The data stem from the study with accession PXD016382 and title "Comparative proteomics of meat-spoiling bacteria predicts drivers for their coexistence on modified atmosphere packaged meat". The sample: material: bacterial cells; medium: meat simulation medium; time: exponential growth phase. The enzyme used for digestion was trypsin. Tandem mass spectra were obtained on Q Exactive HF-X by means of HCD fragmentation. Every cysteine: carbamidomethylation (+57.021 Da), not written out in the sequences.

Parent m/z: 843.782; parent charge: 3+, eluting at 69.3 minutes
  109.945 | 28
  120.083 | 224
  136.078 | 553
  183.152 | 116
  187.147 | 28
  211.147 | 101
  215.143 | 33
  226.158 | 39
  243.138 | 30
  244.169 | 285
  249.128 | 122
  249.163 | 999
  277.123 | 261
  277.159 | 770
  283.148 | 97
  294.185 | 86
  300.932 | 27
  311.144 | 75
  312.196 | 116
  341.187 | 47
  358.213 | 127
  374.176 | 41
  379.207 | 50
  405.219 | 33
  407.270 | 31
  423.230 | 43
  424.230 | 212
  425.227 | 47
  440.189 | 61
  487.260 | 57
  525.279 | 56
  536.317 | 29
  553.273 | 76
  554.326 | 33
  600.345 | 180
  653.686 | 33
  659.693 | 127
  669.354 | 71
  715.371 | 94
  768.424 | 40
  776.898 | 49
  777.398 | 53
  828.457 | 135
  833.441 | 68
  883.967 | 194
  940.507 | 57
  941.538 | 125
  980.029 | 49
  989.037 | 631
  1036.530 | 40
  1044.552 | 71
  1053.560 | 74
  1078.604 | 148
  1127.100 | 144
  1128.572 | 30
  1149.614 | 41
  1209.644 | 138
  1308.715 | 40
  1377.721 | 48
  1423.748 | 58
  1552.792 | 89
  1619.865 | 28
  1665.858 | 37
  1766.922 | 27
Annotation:
y2: 244.169
y3: 358.213
y4: 487.260
y5: 600.345
y6: 715.371
y7: 828.457
y8: 941.538
y9: 1078.604
y10: 1209.644
y11: 1308.715
y12: 1423.748
y13: 1552.792
y13²⁺: 776.898
y14²⁺: 833.441
y15: 1766.922
y15²⁺: 883.967
y16²⁺: 940.507
y17²⁺: 989.037
y18²⁺: 1053.560
y19²⁺: 1127.100
b2: 277.159
b3: 424.230
b4: 553.273
y2-H2O: 226.158
y3-NH3: 341.187
y17-H2O²⁺: 980.029
y18-H2O²⁺: 1044.552
a2: 249.163
a4: 525.279
PL-CO internal: 183.152
LT-CO internal: 187.147
PL internal: 211.147
LT internal: 215.143
IE internal: 243.138
FE-CO internal: 249.128
FE internal: 277.123
YF-CO internal: 283.148
PLT-H2O internal: 294.185
YF internal: 311.144
PLT internal: 312.196
FEP internal: 374.176
YFE internal: 440.189
PLTIE internal: 554.326
PLTIED internal: 669.354
imm(F): 120.083
imm(Y): 136.078
y13²⁺ 13C: 777.398
Rank 1: LYFEPLTIEDVMHIIDLENPK, 0.99
Mods: none | Chemical formula: C117H181N25O35S | Calculated mass: 2528.2873 Da | Cleavages seen: 18 of 20